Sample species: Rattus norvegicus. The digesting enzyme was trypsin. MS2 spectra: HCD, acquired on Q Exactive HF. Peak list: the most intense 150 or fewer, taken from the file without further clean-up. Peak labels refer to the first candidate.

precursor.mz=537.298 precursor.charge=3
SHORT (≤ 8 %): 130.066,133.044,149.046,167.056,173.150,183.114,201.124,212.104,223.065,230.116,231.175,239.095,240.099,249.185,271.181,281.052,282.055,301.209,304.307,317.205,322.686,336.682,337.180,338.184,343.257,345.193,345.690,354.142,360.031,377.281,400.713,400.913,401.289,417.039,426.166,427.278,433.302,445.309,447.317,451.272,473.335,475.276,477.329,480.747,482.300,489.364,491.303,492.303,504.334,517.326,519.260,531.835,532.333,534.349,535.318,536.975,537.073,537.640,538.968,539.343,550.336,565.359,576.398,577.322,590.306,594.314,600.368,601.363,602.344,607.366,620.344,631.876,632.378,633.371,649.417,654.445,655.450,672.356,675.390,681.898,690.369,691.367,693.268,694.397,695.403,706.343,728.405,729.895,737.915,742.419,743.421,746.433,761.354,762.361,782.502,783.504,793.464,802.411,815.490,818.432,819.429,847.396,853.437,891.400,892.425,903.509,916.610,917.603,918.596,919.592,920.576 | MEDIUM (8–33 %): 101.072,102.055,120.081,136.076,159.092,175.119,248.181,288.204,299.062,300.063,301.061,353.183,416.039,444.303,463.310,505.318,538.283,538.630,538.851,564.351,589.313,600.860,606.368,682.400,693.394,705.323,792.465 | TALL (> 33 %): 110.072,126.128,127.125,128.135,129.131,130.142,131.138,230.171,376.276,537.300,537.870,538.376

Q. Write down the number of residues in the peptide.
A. The peptide has 12 residues.

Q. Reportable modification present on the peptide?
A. Yes - a TMT 6/10/11-plex tag on the N-terminus.

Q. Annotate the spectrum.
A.
m/z 175.119: y1
m/z 288.204: y2
m/z 401.289: y3
m/z 564.351: y4
m/z 693.394: y5
m/z 792.465: y6
m/z 317.205: b1
m/z 475.276: b3
m/z 589.313: b4
m/z 690.369: b5
m/z 818.432: b6
m/z 271.181: y2-NH3
m/z 675.390: y5-H2O
m/z 903.509: y7-NH3
m/z 672.356: b5-H2O
m/z 537.300: precursor(3+)
m/z 101.072: immonium Q
m/z 102.055: immonium E
m/z 136.076: immonium Y
m/z 230.171: tag ion
m/z 126.128: tag reporter
m/z 127.125: tag reporter
m/z 128.135: tag reporter
m/z 129.131: tag reporter
m/z 130.142: tag reporter
m/z 131.138: tag reporter
m/z 231.175: tag ion 13C
m/z 537.640: precursor(3+) 13C
m/z 565.359: y4 13C
m/z 691.367: b5 13C
m/z 694.397: y5 13C
m/z 695.403: y5 13C2
m/z 793.464: y6 13C
m/z 819.429: b6 13C

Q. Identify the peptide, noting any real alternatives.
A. [+229.1629]-STGNTQVEYIIR 0.99

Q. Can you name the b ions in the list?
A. b1, b3, b4, b5 and b6.